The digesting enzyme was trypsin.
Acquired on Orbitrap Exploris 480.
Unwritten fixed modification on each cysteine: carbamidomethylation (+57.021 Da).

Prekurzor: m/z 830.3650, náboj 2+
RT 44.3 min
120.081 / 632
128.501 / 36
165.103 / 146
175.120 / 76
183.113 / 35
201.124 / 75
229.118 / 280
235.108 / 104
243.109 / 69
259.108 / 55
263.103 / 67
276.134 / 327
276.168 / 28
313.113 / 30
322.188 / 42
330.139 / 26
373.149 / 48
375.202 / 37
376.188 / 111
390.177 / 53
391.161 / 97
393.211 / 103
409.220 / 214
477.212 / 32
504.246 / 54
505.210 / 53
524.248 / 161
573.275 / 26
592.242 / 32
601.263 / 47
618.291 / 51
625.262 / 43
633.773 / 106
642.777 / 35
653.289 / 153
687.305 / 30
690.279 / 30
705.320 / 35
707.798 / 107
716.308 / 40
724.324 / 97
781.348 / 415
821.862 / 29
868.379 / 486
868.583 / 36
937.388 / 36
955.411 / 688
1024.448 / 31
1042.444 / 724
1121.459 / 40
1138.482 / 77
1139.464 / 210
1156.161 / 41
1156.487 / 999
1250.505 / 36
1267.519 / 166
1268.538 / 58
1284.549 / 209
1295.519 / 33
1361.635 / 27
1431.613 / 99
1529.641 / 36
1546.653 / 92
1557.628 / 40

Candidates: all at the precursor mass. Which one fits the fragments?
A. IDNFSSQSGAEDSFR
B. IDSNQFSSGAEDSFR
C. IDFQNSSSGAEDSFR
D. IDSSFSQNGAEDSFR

It's C: IDFQNSSSGAEDSFR. Matched b and y ion counts: 12 for A, 14 for B, 21 for C and 11 for D.

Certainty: 99%
Fragment assignments: imm F at 120.08 | y1 at 175.12 | a2 at 201.12 | b2 at 229.12 | int. SF at 235.11 | int. QN at 243.11 | int. DF at 263.10 | int. FQ at 276.13 | y2 at 322.19 | int. QNS at 330.14 | b3 at 376.19 | int. FQN at 390.18 | int. DFQ at 391.16 | y3 at 409.22 | int. FQNS at 477.21 | b4 at 504.25 | y4 at 524.25 | b5-NH3 at 601.26 | b5 at 618.29 | y12-H2O++ at 633.77 | y12++ at 642.78 | y5 at 653.29 | b6-H2O at 687.31 | b6 at 705.32 | y13-NH3++ at 707.80 | y13++ at 716.31 | y6 at 724.32 | y7 at 781.35 | y8 at 868.38 | y9 at 955.41 | y10 at 1042.44 | y11-H2O at 1138.48 | y11-NH3 at 1139.46 | y11 at 1156.49 | y12-NH3 at 1267.52 | y12 at 1284.55 | y13 at 1431.61 | y14 at 1546.65